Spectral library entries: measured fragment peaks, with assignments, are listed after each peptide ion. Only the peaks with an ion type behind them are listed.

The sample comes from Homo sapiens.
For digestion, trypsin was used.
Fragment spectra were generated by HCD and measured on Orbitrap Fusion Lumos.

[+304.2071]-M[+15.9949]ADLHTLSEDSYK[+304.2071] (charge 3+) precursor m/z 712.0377
110.07 ... 68.45 "immonium H" | 251.15 ... 20.27 "int(LH)" | 444.73 ... 74.65 "b5++" | 451.32 ... 62.31 "y1" | 473.24 ... 23.49 "y5++" | 486.25 ... 75.61 "b6-H2O++"
495.26 ... 55.35 "b6++" | 542.79 ... 16.61 "b7-H2O++" | 574.32 ... 67.21 "b3-CH4SO" | 586.31 ... 18.89 "b8-H2O++" | 595.31 ... 11.49 "b8++" | 614.38 ... 38.20 "y2"
638.31 ... 78.82 "b3" | 683.35 ... 11.40 "y9-H2O++" | 687.40 ... 46.20 "b4-CH4SO" | 690.71 ... 18.38 "parent-CH4SO+++" | 701.42 ... 69.13 "y3" | 706.03 ... 12.84 "parent-H2O+++"
717.35 ... 10.97 "b10++" | 751.40 ... 81.24 "b4" | 816.44 ... 59.38 "y4" | 945.48 ... 45.92 "y5" | 1032.52 ... 100.00 "y6" | 1145.60 ... 49.15 "y7"
1246.65 ... 47.32 "y8"
Confidence: 99%

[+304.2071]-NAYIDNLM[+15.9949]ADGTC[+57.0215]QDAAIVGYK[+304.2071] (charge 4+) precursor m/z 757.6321
136.08 ... 18.68 "immonium Y" | 230.08 ... 3.97 "int(DN)" | 244.09 ... 5.68 "int(QD)" | 289.10 ... 5.40 "int(C[+57.0215]Q)" | 305.21 ... 6.35 "cleaved tag" | 343.16 ... 7.01 "int(IDN)"
404.12 ... 12.56 "int(C[+57.0215]QD)" | 419.26 ... 5.05 "b1" | 451.32 ... 49.85 "y1" | 490.29 ... 21.81 "b2" | 614.38 ... 36.62 "y2" | 625.36 ... 5.01 "a3"
653.36 ... 51.56 "b3" | 671.41 ... 100.00 "y3" | 766.44 ... 31.08 "b4" | 770.47 ... 49.63 "y4" | 881.47 ... 26.34 "b5" | 883.56 ... 8.65 "y5"
954.60 ... 4.06 "y6" | 995.51 ... 36.65 "b6" | 1108.60 ... 18.18 "b7" | 1255.63 ... 9.55 "b8" | 1326.67 ... 5.99 "b9" | 1441.70 ... 5.54 "b10"
Confidence: 99%